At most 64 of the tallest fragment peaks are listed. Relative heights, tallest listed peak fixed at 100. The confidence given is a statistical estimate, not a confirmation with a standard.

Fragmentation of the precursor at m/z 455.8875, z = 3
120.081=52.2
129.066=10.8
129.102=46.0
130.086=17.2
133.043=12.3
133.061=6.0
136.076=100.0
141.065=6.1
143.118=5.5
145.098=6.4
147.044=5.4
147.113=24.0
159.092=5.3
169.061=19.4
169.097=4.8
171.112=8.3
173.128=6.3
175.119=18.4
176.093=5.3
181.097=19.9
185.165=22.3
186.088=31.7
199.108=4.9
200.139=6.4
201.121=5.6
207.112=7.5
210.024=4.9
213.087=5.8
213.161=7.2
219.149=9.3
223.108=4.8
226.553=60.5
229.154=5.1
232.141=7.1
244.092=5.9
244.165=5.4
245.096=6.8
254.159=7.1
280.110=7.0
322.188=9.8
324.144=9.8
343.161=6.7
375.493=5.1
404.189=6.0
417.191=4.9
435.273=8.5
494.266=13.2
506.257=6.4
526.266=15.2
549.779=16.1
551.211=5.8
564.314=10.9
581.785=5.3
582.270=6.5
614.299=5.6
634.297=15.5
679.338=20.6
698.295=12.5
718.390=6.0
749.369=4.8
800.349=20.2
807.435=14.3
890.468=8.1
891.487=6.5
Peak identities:
- y1, 175.12
- y2, 322.19
- y3, 435.27
- y4, 564.31
- y5, 679.34
- y6, 807.44
- y8++, 526.27
- b2, 186.09
- y7-CH4SO, 890.47
- y8-CH4SO++, 494.27
- y9-H2O++, 581.79
- y9-NH3++, 582.27
- b2-NH3, 169.06
- immonium F, 120.08
Sequence: GQEPM(ox)KDEIFR (high, 98%)
PTMs: oxidation on M5; Formula: C58H92N16O20S; Theoretical neutral mass: 1364.6395 Da; Error: +0.9 ppm; Observed mass: 1364.641 Da; Cleavage: one end was not made by the enzyme; Order taken from the database: G1-Q2, P4-M5

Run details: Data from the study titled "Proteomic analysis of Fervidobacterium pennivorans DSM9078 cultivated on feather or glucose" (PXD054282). Sample species: Fervidobacterium pennivorans DSM 9078. Experimental condition: strain: DSM 9078; genome: CP003260. Proteolysis was carried out with trypsin. Acquired on Orbitrap Exploris 480.